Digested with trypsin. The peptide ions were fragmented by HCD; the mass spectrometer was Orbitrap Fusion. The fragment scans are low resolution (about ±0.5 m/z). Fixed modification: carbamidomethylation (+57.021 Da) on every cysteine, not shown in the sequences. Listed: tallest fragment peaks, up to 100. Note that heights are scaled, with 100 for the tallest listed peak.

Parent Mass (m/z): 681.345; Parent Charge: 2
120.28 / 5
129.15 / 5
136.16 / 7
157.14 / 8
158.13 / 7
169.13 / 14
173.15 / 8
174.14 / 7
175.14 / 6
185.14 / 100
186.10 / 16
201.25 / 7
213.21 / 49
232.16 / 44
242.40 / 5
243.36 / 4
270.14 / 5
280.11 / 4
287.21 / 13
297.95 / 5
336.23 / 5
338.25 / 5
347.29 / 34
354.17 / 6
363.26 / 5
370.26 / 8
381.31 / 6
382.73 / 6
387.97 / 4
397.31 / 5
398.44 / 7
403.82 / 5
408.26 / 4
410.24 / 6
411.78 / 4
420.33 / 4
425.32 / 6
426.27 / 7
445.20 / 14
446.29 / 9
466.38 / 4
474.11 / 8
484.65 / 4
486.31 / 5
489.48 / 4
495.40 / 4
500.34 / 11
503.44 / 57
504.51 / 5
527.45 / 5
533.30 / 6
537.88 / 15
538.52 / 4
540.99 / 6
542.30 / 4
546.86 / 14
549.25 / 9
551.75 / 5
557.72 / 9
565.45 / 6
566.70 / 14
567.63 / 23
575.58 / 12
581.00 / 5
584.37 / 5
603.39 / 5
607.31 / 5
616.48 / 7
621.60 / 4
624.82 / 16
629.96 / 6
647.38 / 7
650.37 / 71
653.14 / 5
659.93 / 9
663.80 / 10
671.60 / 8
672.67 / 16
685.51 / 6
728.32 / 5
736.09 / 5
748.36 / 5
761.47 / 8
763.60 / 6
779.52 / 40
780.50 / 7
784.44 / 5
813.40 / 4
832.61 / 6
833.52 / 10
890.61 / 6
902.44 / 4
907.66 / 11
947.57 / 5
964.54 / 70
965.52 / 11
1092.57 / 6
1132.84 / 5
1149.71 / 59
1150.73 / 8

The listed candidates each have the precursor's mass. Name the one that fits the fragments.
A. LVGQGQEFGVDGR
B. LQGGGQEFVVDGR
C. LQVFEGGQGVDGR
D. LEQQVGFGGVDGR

A (LVGQGQEFGVDGR). Matched b and y ion counts: 17 for A, 8 for B, 7 for C and 9 for D.

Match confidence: 99%
Assignments: 185.14: a2, 650.37: y6, 964.54: y9, 1149.71: y11, 503.44: y5, 213.21: b2, 232.16: y2, 779.52: y7, 347.29: y3, 624.82: y12^2+, 672.67: prec-H2O^2+, 537.88: y10-H2O^2+, 546.86: y10^2+, 575.58: y11^2+, 965.52: y9 isotope, 907.66: y8, 1150.73: y11 isotope, 761.47: y7-H2O, 780.50: y7 isotope, 398.44: b4, 1092.57: y10, 565.45: b6-H2O, 381.31: b4-NH3, 486.31: y5-NH3, 504.51: y5 isotope, 947.57: y9-NH3, 242.40: a3, 120.28: imm F